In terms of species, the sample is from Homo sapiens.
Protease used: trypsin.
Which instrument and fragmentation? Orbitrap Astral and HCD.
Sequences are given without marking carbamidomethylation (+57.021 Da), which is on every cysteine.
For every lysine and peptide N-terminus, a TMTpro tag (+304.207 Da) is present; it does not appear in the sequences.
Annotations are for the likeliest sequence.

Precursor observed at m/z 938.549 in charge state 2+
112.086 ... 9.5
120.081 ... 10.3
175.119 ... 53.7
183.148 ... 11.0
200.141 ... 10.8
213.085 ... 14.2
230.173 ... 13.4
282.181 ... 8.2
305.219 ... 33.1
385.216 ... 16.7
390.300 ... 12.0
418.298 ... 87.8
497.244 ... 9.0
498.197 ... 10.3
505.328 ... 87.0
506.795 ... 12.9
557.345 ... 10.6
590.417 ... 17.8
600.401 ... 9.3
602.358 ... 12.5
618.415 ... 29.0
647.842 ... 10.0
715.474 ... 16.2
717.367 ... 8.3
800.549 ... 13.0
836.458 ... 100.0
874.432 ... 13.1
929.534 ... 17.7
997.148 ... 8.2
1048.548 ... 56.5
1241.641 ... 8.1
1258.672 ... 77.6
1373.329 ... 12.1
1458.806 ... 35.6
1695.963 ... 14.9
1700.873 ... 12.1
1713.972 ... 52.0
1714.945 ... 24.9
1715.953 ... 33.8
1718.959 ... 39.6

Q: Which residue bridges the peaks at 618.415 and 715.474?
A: The match is proline (P): gap 97.059, residue mass 97.053.

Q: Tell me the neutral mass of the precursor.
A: In daltons, 1875.083, from (m/z − 1.00728) × 2.

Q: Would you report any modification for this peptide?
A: Affirmative: deamidation on N7.

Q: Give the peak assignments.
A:
- 112.09: immonium R-NH3
- 120.08: immonium F
- 175.12: y1+
- 213.09: PN[Deamidated] internal
- 385.22: y3-NH3+
- 390.30: a1+
- 418.30: b1+
- 505.33: b2+
- 590.42: a3+
- 600.40: b3-H2O+
- 602.36: y5+
- 618.42: b3+
- 715.47: b4+
- 836.46: y7+
- 929.53: prec-H2O++
- 1048.55: y9+
- 1241.64: y11-NH3+
- 1258.67: y11+
- 1458.81: y13+

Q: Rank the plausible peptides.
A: ISLPLPN[Deamidated]FSSLNLR
Confidence: 98%